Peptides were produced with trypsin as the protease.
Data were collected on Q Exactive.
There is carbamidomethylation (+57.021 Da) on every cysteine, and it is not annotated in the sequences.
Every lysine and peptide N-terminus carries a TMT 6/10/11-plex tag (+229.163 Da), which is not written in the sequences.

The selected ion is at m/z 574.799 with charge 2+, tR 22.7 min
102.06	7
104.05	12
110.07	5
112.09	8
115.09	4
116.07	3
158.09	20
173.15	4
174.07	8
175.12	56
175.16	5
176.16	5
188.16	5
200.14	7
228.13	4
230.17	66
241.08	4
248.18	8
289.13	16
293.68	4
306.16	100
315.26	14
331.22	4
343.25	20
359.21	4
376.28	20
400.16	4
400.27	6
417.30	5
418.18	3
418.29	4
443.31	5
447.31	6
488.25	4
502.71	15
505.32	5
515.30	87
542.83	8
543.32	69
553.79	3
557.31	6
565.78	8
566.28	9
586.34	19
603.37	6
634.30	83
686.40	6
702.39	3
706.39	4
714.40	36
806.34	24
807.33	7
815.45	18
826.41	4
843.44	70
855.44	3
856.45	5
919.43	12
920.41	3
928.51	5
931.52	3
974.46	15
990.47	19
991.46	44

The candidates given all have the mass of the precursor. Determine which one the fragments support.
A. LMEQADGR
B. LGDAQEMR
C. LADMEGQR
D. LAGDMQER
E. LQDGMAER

Choice B (LGDAQEMR). b and y ions matched in the spectrum: 4 for A, 10 for B, 4 for C, 5 for D and 5 for E.

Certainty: 99%
Annotation: 102.06 -> imm(E), 104.05 -> imm(M), 112.09 -> imm(R-NH3), 158.09 -> y1-NH3, 175.12 -> y1, 230.17 -> tag ion, 289.13 -> y2-NH3, 306.16 -> y2, 315.26 -> a1, 343.25 -> b1, 400.27 -> b2, 418.18 -> y3-NH3, 515.30 -> b3, 566.28 -> p-NH3^2, 586.34 -> b4, 634.30 -> y5, 686.40 -> a5, 714.40 -> b5, 806.34 -> y7, 815.45 -> a6, 826.41 -> b6-NH3, 843.44 -> b6